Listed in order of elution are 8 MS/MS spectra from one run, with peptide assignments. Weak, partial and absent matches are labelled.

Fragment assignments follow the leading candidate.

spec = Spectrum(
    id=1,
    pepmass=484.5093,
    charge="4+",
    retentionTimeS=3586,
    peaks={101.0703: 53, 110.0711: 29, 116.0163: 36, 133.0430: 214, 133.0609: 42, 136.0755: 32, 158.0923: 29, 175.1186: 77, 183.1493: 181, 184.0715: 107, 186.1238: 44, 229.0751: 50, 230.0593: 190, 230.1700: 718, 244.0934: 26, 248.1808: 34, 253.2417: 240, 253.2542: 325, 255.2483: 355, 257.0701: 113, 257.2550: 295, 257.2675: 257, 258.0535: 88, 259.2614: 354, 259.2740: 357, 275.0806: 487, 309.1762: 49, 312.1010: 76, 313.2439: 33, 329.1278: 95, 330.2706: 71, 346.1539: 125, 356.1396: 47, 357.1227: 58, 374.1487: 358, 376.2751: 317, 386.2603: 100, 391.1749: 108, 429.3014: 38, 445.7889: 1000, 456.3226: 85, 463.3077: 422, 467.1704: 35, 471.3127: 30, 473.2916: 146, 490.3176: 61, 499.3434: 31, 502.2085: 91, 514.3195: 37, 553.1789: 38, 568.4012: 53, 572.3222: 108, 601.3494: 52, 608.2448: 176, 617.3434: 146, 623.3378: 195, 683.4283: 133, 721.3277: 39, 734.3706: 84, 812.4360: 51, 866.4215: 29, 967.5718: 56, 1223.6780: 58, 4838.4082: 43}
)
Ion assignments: 376.2751 (y1) | 463.3077 (y2) | 623.3378 (y3) | 866.4215 (y5) | 1223.6780 (y6) | 275.0806 (b2) | 374.1487 (b3) | 502.2085 (b4) | 734.3706 (y4-NH3) | 257.0701 (b2-H2O) | 258.0535 (b2-NH3) | 356.1396 (b3-H2O) | 357.1227 (b3-NH3) | 133.0430 (a1) | 346.1539 (a3) | 568.4012 (int. PIK[TMT6plex]) | 601.3494 (int. K[TMT6plex]DQ) | 683.4283 (int. PIK[TMT6plex]D) | 101.0703 (imm Q) | 230.1700 (cleaved tag)
Candidates, best first: {"C[Carbamidomethyl]NVQPIK[TMT6plex]DQC[Carbamidomethyl]SK[TMT6plex]": "confident, 99%"}
Modified residues: carbamidomethylation on C1, a TMT 6/10/11-plex tag on K7, carbamidomethylation on C10 and a TMT 6/10/11-plex tag on K12
Backbone bonds with an ion: 8 of 11
Source protein: Vitellogenin (MGAL_10B083961, A0A8B6F3S5)
Measured neutral mass: 1934.008 Da

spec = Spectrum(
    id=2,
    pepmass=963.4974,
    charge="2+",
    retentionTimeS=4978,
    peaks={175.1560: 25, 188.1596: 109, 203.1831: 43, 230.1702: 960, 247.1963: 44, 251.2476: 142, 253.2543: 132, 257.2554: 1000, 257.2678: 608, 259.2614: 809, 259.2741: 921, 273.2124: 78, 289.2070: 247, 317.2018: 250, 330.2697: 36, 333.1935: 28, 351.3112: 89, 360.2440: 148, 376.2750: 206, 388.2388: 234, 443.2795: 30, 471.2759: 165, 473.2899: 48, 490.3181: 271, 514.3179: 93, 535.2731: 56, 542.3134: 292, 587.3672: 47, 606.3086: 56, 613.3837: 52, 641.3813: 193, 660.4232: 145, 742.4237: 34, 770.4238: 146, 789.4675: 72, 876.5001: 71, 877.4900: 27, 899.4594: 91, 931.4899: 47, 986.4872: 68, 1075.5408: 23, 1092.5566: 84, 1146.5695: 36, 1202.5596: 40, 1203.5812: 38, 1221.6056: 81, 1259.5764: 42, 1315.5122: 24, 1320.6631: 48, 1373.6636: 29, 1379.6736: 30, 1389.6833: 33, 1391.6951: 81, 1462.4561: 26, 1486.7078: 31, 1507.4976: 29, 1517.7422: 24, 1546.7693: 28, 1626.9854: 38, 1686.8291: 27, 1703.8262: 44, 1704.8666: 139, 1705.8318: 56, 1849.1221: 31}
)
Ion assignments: nothing assigned
Candidates, best first: not identified
Measured neutral mass: 1924.980 Da

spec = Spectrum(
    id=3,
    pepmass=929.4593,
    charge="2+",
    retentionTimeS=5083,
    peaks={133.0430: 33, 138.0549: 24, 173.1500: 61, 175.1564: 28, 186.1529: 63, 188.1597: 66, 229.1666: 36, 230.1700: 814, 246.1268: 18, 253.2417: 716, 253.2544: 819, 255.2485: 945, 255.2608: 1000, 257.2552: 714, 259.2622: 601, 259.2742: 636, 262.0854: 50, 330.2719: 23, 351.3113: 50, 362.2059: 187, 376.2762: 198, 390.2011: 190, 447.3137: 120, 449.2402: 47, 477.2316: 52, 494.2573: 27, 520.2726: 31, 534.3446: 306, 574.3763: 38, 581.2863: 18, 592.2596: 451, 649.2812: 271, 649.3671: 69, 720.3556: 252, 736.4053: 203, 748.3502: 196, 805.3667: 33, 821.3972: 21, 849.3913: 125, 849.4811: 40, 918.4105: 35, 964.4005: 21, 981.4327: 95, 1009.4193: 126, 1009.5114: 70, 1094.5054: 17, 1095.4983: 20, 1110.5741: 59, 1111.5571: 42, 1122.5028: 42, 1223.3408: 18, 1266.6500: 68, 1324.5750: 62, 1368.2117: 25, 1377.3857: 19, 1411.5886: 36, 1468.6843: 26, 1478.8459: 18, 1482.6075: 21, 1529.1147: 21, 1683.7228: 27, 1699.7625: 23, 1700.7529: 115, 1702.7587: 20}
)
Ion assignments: nothing assigned
Candidates, best first: none found
Measured neutral mass: 1856.904 Da

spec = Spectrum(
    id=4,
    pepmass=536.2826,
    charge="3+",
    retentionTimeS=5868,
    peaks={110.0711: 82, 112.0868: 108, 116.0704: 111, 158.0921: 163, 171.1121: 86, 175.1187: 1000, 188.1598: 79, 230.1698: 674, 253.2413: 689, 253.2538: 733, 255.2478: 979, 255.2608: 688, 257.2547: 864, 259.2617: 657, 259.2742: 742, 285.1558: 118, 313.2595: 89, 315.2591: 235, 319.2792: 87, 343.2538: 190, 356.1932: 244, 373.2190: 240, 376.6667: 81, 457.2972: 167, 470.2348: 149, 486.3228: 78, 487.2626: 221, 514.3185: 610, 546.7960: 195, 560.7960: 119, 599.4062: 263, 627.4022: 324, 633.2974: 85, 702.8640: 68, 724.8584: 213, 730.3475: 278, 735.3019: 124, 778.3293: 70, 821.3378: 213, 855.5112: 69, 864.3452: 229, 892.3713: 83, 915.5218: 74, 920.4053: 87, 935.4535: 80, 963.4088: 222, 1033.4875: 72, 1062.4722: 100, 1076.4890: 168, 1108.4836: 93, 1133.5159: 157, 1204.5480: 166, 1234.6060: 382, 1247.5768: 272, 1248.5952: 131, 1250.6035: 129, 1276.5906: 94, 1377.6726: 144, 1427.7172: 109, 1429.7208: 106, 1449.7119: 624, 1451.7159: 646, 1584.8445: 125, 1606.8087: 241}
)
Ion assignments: 175.1187 (y1) | 373.2190 (y3) | 487.2626 (y4) | 730.3475 (y6) | 343.2538 (b1) | 457.2972 (b2) | 514.3185 (b3) | 627.4022 (b4) | 158.0921 (y1-NH3) | 356.1932 (y3-NH3) | 470.2348 (y4-NH3) | 864.3452 (y7-NH3) | 963.4088 (y8-NH3) | 1076.4890 (y9-NH3) | 1133.5159 (y10-NH3) | 315.2591 (a1) | 486.3228 (a3) | 599.4062 (a4) | 285.1558 (int. NGL) | 112.0868 (imm R-NH3) | 230.1698 (cleaved tag)
Candidates, best first: {"[TMT6plex]-LNGLVENENPTR plus a sodium ion in place of a proton (+21.982 Da), site not determined": "fairly confident, 90%"}
Source protein: Vitellogenin (MGAL_10B083961, A0A8B6F3S5)
Measured neutral mass: 1605.826 Da

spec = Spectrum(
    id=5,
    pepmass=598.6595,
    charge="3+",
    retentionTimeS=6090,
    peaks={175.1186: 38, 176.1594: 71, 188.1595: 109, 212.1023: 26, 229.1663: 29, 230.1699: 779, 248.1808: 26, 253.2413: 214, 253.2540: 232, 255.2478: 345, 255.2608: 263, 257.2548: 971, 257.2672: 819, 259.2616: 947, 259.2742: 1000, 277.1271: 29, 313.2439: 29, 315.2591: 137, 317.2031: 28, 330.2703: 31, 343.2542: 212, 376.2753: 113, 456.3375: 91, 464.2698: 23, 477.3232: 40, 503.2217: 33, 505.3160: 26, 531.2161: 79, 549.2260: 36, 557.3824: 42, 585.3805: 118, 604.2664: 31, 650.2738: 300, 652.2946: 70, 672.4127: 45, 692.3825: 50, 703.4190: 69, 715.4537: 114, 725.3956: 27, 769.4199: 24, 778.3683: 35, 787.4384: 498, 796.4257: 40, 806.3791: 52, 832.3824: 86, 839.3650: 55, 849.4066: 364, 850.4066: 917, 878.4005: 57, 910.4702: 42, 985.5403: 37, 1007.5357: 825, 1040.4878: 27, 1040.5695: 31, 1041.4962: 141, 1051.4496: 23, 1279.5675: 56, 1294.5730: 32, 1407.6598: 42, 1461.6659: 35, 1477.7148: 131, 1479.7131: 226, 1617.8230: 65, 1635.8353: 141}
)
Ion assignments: 376.2753 (y1) | 477.3232 (y2) | 725.3956 (y4) | 1007.5357 (y7) | 343.2542 (b1) | 456.3375 (b2) | 585.3805 (b3) | 672.4127 (b4) | 787.4384 (b5) | 315.2591 (a1) | 557.3824 (a3) | 230.1699 (cleaved tag)
Candidates, best first: {"[TMT6plex]-LLESDPNAPETK[TMT6plex] + a sodium ion in place of a proton (+21.982 Da) (site open)": "fairly confident, 90%"}
Source protein: Vitellogenin domain-containing protein (MGAL_10B018460, A0A8B6HK88)
Measured neutral mass: 1792.957 Da

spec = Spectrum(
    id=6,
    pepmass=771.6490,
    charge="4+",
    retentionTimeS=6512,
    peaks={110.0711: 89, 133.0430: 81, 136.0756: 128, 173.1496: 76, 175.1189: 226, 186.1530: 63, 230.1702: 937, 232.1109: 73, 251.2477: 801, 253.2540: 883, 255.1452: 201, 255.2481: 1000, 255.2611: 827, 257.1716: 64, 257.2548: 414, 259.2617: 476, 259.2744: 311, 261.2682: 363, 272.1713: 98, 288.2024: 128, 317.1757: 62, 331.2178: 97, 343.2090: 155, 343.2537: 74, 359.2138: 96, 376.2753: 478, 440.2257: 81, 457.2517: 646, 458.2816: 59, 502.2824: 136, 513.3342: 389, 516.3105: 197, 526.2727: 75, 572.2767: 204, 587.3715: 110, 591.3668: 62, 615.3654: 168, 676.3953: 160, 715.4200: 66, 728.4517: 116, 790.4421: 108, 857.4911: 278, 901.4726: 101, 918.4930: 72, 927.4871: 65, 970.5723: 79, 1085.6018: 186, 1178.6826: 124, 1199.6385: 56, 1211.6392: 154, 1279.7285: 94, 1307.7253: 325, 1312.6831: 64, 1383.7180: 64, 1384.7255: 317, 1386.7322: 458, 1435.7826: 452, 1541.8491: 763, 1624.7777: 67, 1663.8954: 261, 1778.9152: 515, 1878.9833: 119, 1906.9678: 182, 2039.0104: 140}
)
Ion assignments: 376.2753 (y1) | 513.3342 (y2) | 257.1716 (y2²⁺) | 676.3953 (y3) | 790.4421 (y4) | 918.4930 (y5) | 359.2138 (b1) | 458.2816 (b2) | 516.3105 (b5²⁺) | 1178.6826 (b6) | 1307.7253 (b7) | 1435.7826 (b8) | 1663.8954 (b10) | 1778.9152 (b11) | 1906.9678 (b12) | 901.4726 (y5-NH3) | 331.2178 (a1) | 1279.7285 (a7) | 1878.9833 (a12) | 110.0711 (imm H) | 133.0430 (imm C(cam)) | 136.0756 (imm Y) | 230.1702 (cleaved tag)
Candidates, best first: {"[TMT6plex]-EVSEK[TMT6plex]FEQIDN[Deamidated]QC[Carbamidomethyl]VQNYHK[TMT6plex]": "leaning, 65%", "[TMT6plex]-EVSEK[TMT6plex]FEQIDNQ[Deamidated]C[Carbamidomethyl]VQNYHK[TMT6plex]": "doubtful, 15%", "[TMT6plex]-EVSEK[TMT6plex]FEQIDNQC[Carbamidomethyl]VQNYHK[TMT6plex] via the M+1 peak": "doubtful, 5%", "none of these": "doubtful, 15%"}
Source protein: Hemicentin (MGAL_10B080493, A0A8B6D6P0)
Measured neutral mass: 3082.567 Da

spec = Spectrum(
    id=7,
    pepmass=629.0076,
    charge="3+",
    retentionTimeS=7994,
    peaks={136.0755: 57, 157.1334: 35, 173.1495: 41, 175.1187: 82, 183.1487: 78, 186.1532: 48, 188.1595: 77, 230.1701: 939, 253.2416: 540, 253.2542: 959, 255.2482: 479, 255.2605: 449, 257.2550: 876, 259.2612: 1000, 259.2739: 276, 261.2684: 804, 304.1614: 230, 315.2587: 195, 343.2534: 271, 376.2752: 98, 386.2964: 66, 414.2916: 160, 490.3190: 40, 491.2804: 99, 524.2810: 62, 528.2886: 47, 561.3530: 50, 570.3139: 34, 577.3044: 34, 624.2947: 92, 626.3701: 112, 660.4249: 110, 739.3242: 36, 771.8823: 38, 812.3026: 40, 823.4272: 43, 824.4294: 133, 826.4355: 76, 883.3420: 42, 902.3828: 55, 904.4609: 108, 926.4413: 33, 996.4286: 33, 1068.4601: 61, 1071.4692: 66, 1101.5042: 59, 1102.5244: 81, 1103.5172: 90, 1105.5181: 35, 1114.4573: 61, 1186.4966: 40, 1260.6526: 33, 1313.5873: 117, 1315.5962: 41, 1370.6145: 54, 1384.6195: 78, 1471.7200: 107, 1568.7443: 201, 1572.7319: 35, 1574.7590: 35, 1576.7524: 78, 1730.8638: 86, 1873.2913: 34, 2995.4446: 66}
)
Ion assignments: 376.2752 (y1) | 490.3190 (y2) | 561.3530 (y3) | 660.4249 (y4) | 1471.7200 (y11) | 771.8823 (y12²⁺) | 343.2534 (b1) | 414.2916 (b2) | 626.3701 (b4) | 926.4413 (b6) | 315.2587 (a1) | 386.2964 (a2) | 136.0755 (imm Y) | 230.1701 (cleaved tag)
Candidates, best first: {"[TMT6plex]-LAPDYDALDVANK[TMT6plex] and a sodium ion in place of a proton (+21.982 Da), position not fixed by the fragments": "tentative, 40%", "none of these": "tentative, 60%"}
Measured neutral mass: 1884.001 Da

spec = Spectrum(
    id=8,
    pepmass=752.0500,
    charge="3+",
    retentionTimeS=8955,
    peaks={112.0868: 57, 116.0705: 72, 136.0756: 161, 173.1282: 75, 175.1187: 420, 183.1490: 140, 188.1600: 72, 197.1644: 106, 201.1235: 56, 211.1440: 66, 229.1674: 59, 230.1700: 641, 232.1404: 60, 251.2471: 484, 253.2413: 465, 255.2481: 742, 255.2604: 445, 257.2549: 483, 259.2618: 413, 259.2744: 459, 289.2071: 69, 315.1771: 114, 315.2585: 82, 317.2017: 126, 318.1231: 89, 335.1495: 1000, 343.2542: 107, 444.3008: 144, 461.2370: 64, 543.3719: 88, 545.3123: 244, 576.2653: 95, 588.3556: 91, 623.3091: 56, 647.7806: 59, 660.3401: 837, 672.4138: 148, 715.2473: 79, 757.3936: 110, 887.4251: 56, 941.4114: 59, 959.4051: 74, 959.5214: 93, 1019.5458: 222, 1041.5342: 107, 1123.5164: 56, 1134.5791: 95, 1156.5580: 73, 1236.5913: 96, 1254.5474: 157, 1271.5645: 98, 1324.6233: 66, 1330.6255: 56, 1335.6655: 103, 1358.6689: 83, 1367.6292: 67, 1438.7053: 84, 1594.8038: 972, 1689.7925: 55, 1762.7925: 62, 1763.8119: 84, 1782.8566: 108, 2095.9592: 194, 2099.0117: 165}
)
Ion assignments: 175.1187 (y1) | 232.1404 (y2) | 1019.5458 (y11) | 1134.5791 (y12) | 1594.8038 (y16) | 317.2017 (b1) | 545.3123 (b3) | 660.3401 (b4) | 757.3936 (b5) | 1254.5474 (y13-NH3) | 1367.6292 (y14-NH3) | 289.2071 (a1) | 461.2370 (int. PIID[Cation:Na]) | 576.2653 (int. PIID[Cation:Na]D) | 112.0868 (imm R-NH3) | 230.1700 (cleaved tag)
Candidates, best first: {"[TMT6plex]-SLDDPIIDDSSLGGSSLVGR plus a sodium ion in place of a proton (+21.982 Da), site not determined": "fairly confident, 90%"}
Source protein: Obscurin-RhoGEF (MGAL_10B050380, A0A8B6D3Z8)
Measured neutral mass: 2253.128 Da

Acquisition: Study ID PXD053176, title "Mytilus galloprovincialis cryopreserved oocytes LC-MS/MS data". Derived from Mytilus galloprovincialis. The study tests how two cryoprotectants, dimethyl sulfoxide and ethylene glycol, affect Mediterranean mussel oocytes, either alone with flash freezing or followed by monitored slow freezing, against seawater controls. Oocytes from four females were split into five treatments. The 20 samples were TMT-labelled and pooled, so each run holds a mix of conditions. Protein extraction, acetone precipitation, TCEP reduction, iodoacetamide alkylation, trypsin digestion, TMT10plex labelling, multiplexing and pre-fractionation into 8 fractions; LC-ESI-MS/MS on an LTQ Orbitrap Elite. Conditions of this sample: material: oocytes; multiplexed conditions: seawater control, DMSO 1.5 M, ethylene glycol 1.5 M, each cryoprotectant with flash freezing or monitored slow freezing; fraction: 3. Cleaved with trypsin. Acquisition instrument: LTQ Orbitrap Elite.